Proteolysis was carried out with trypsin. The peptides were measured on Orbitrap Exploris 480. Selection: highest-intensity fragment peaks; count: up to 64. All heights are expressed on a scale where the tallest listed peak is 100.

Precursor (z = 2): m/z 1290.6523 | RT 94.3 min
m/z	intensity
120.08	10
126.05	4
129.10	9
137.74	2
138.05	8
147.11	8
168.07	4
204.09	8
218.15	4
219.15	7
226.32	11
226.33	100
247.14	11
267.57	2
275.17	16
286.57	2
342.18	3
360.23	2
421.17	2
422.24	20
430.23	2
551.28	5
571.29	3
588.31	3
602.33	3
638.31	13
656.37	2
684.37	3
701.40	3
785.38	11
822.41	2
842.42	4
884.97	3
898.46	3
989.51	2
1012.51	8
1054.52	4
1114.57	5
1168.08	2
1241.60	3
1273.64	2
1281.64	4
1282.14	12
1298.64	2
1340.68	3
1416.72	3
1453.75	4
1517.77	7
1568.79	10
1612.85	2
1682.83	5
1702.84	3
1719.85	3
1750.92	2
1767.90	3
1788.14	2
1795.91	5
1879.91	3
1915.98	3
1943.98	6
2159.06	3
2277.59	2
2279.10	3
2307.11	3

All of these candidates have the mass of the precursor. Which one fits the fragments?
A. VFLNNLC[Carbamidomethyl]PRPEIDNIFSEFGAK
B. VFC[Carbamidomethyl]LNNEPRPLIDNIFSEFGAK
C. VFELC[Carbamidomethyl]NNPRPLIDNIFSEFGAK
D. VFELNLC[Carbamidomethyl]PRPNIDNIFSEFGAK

Select A (VFLNNLC[Carbamidomethyl]PRPEIDNIFSEFGAK). Ion types: b and y; matched: 22 for A, 16 for B, 16 for C and 17 for D.

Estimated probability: 99%
Peak labels: y4 at 422.24; y3 at 275.17; y6 at 638.31; precursor-NH3^2 at 1282.14; b2 at 247.14; y7 at 785.38; b13 at 1568.79; imm(F) at 120.08; y1-H2O at 129.10; y9 at 1012.51; y1 at 147.11; a2 at 219.15; b14 at 1682.83; b9 at 1114.57; y5 at 551.28; b15 at 1795.91; y2 at 218.15; precursor-H2O^2 at 1281.64; b12 at 1453.75; LNN internal at 342.18; b6-NH3 at 684.37; y8 at 898.46; b6 at 701.40; y16 at 1879.91; b5-NH3 at 571.29; b18 at 2159.06; b11 at 1340.68; y15-NH3 at 1702.84; b5 at 588.31; y15 at 1719.85; b3 at 360.23; SEFG internal at 421.17